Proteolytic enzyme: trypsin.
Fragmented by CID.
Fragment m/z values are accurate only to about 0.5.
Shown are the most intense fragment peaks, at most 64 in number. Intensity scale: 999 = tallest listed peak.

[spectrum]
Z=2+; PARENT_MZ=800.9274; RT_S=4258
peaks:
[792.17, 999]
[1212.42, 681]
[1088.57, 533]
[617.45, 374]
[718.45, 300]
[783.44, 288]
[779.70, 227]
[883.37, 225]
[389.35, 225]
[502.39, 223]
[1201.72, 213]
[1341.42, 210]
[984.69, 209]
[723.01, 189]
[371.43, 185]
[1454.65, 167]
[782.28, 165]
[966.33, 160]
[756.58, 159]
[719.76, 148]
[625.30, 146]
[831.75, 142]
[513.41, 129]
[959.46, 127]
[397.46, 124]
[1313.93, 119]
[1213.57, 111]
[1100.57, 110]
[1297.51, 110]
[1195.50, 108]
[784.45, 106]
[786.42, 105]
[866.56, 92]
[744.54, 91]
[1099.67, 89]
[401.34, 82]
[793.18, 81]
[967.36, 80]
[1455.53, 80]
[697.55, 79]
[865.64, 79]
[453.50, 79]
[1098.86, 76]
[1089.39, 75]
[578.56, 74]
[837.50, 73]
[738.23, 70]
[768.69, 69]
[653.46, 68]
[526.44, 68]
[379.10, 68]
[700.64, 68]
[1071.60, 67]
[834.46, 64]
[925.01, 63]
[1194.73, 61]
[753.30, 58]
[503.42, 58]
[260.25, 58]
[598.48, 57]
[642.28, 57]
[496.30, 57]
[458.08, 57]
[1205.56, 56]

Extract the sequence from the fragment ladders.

The neutral mass is 1599.840 Da for the 2+ precursor at m/z 800.9274.

Beginning at water plus a proton (19.018), read the y ions from the C-terminus:
y2 260.25: +241.23 = tentatively K/Q + L/I, order unknown
y3 389.35: +129.10 = E
y4 502.39: +113.04 = L/I
y5 617.45: +115.06 = D
y6 718.45: +101.00 = T
y7 831.75: +113.30 = L/I
y8 959.46: +127.71 = K/Q
y9 1088.57: +129.11 = E
y10 1201.72: +113.15 = L/I
The gap from the last y ion to the whole peptide (MH+) is 399.13, which corresponds to a gap that this step does not resolve

b ladder as read from the N-terminus, with a proton (1.007) as the base:
b(n) 513.41: +512.40 = a gap that this step does not resolve
b(n) 642.28: +128.87 = E
b(n) 883.37: +241.09 = tentatively K/Q + L/I, order unknown
b(n) 984.69: +101.32 = T
b(n) 1099.67: +114.98 = D
b(n) 1212.42: +112.75 = L/I
b(n) 1454.65: +242.23 = tentatively E + L/I, or K/Q + N, order unknown
Step from the last b ion to MH+ less water: 128.19 = K/Q

The complement of y 260.25 lies 113.05 from b 1454.65: L/I

What the steps support is <gap 399.13>LE(K/Q)LTDLEL(K/Q); they leave the rest open. L is written for L/I.

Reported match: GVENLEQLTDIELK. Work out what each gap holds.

The gap of 399.13 is GVEN, calculated 399.175.
The peptide's calculated mass is 1599.836 Da.

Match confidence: 99%
Assigned peaks: 260.25: y2, 389.35: y3, 496.30: b5-NH3, 502.39: y4, 503.42: y4 isotope, 513.41: b5, 617.45: y5, 625.30: b6-NH3, 642.28: b6, 718.45: y6, 723.01: y12++, 753.30: b7-NH3, 792.17: precursor-H2O++, 831.75: y7, 865.64: b8-H2O, 866.56: b8-NH3, 883.37: b8, 959.46: y8, 984.69: b9, 1088.57: y9, 1089.39: y9 isotope, 1099.67: b10, 1194.73: b11-H2O, 1195.50: b11-NH3, 1201.72: y10, 1212.42: b11, 1213.57: b11 isotope, 1454.65: b13, 1455.53: b13 isotope